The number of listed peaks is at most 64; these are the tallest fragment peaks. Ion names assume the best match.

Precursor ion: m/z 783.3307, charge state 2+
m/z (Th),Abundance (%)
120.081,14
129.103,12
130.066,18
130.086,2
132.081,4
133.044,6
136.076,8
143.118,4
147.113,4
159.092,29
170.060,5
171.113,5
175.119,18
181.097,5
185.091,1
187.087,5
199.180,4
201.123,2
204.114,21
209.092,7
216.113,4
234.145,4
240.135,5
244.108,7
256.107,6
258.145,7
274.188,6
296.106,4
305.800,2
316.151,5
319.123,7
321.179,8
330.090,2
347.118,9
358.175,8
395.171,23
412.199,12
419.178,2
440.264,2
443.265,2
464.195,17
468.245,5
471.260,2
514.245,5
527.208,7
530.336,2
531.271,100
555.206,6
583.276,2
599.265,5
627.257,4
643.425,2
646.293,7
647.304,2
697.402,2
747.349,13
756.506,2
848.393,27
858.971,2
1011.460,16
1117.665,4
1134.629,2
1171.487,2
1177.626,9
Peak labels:
| m/z | ion |
|---|---|
| 175.119 | y1 +R |
| 274.188 | y2 +V |
| 531.271 | y4 +PC[+57.0215] |
| 646.293 | y5 +D |
| 747.349 | y6 +T |
| 848.393 | y7 +T |
| 1011.460 | y8 +Y |
| 1171.487 | y9 +C[+57.0215] |
| 209.092 | b2 +[-17.0265]-QP |
| 395.171 | b3 +W |
| 555.206 | b4 +C[+57.0215] |
| 514.245 | y4-NH3 |
| 181.097 | a2 |
| 527.208 | a4 |
| 319.123 | internal-WC[+57.0215]-CO |
| 347.118 | internal-WC[+57.0215] |
| 133.044 | Imm-C(cam) |
| 136.076 | Imm-Y |
| 159.092 | Imm-W |
Proposed peptide: [-17.0265]-QPWC[+57.0215]YTTDPC[+57.0215]VR [99%]
Mods: cyclisation to pyroglutamate on the N-terminus, carbamidomethylation on C4 and carbamidomethylation on C10
Precursor error: +1.9 ppm
Matched intensity: 55%
Bond coverage: 9 of 11
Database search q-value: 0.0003
Protein: Apolipoprotein(a) (LPA, P08519)
Order taken from the database: Q1-P2, P9-C10

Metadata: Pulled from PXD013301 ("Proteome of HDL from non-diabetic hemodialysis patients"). Sample: Homo sapiens. Sample conditions: material: HDL from plasma; clinical group: hemodialysis, non-diabetic. The sample was digested using trypsin. Note that the instrument was Q Exactive.